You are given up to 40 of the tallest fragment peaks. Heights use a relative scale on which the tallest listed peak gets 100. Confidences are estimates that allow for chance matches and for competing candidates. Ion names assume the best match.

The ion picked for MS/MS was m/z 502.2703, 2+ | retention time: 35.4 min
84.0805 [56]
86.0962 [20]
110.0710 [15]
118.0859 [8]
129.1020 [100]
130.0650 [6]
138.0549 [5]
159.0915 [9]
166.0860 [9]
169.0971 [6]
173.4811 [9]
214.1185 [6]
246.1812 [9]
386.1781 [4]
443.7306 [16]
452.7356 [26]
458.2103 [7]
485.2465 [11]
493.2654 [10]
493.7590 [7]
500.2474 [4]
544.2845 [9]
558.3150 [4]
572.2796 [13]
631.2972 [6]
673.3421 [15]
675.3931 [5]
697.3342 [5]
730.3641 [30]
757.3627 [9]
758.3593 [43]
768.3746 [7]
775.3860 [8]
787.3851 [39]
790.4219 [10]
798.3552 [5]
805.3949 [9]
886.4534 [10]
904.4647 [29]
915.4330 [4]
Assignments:
- 84.0805: imm. K-NH3
- 118.0859: y1
- 159.0915: imm. W
- 214.1185: b2
- 246.1812: y2
- 386.1781: NDR internal
- 443.7306: b7(2+)
- 452.7356: y7(2+)
- 485.2465: b4
- 493.2654: precursor-H2O(2+)
- 493.7590: precursor-NH3(2+)
- 544.2845: a5
- 558.3150: RSWK internal
- 572.2796: b5
- 675.3931: y5
- 730.3641: a6
- 758.3593: b6
- 790.4219: y6
- 886.4534: b7
- 904.4647: y7
Suggested sequence: VNDRSWKV
Confidence in the match: confident
Chemical formula: C44H70N14O13 | Calculated mass: 1002.5247 Da | Mass error: +1.4 ppm | Intensity explained: 52% | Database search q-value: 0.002 | Species: Homo sapiens | Order not fixed by the main ion series: none

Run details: The sample under study is from Homo sapiens. The workflow contained no protease digestion step. Setup: Orbitrap Fusion, HCD.